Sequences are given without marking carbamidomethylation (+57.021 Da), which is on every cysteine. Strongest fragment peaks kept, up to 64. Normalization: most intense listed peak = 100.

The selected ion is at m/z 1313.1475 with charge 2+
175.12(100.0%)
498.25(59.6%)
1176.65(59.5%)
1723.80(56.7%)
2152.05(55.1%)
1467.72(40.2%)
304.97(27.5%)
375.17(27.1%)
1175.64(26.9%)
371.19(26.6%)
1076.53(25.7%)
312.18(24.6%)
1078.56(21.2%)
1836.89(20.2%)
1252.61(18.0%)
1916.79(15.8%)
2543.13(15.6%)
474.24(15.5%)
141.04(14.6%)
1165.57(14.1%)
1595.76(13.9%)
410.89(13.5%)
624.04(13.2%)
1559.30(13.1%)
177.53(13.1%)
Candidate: MKDVPAFLQQSQSSGPGQAAVWHR
Reliability: 99%
Other candidates: none
Modified residues: none
Chemical formula: C115H177N35O34S
Calculated monoisotopic mass: 2624.2918 Da
Error: -4.3 ppm
Intensity explained: 67%
Bonds covered: 12 of 23
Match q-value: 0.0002
Observed mass: 2624.280 Da
Peak assignments:
175.12,y1
498.25,y3
1723.80,y16
2152.05,y20
1467.72,y14
375.17,b3
1076.53,y20(2+)
312.18,y2
1078.56,y10
1836.89,y17
1252.61,y12
474.24,b4
1165.57,y11
1595.76,y15

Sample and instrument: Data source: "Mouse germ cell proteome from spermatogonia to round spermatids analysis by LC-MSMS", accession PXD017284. The sample comes from Mus musculus. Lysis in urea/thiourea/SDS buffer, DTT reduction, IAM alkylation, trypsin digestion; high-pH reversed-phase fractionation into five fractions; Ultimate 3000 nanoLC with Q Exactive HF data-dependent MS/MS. Sample conditions: material: male germ cells; fraction: fraction 5. Protease used: trypsin. The measurements used Q Exactive HF as the mass spectrometer and HCD for fragmentation.